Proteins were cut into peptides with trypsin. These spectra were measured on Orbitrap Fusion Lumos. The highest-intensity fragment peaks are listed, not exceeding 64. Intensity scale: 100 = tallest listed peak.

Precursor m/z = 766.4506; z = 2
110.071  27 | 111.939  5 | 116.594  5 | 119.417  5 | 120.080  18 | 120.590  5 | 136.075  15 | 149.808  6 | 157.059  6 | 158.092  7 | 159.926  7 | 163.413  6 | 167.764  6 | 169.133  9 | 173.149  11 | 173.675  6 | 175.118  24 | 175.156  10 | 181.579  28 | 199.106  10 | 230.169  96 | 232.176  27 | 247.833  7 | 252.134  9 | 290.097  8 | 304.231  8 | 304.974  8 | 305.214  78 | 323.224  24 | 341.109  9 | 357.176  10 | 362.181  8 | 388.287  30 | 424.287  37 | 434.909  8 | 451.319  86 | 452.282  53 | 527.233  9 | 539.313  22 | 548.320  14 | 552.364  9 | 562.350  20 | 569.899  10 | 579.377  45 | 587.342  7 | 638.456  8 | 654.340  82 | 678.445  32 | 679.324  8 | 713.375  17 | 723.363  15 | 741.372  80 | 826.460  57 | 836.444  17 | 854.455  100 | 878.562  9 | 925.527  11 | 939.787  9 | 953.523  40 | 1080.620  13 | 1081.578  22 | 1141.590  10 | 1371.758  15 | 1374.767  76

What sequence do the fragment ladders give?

The 2+ precursor at m/z 766.4506 corresponds to a neutral mass of 1530.887 Da.

Take water plus a proton (19.018) as the start and read the y series from the C-terminus:
y1 451.319: +432.301 = K(+304.21)
y2 579.377: +128.058 = Q
y3 678.445: +99.068 = V
y5 878.562: +200.117 = a gap, perhaps L/I + S, or T + V
y7 1080.620: +202.058 = a gap, perhaps A + M, or D + S
Difference between MH+ and the last y ion: 451.27 = F with the terminal +304.21

b series from the N-terminal end, starting value H+ (1.007):
b1 452.282: +451.275 = F with the terminal +304.21
b2 539.313: +87.031 = S
b3 654.340: +115.027 = D
b4 741.372: +87.032 = S
b5 854.455: +113.083 = L/I
b6 953.523: +99.068 = V
b7 1081.578: +128.055 = Q
(MH+ - H2O) less the final b ion: 432.31 = K(+304.21)

The peptide that matches is (+304.21)-FSDSLVQK(+304.21), with a calculated mass of 1530.890 Da. These steps cannot tell L from I.

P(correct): 0.99
Peak labels: 451.32 = y1; 579.38 = y2; 678.45 = y3; 878.56 = y5; 1080.62 = y7; 452.28 = b1; 539.31 = b2; 654.34 = b3; 741.37 = b4; 854.46 = b5; 953.52 = b6; 1081.58 = b7; 562.35 = y2-17; 723.36 = b4-18; 836.44 = b5-18; 424.29 = a1; 713.38 = a4; 826.46 = a5; 925.53 = a6; 290.10 = int. SDS; 120.08 = imm. F; 305.21 = tag ion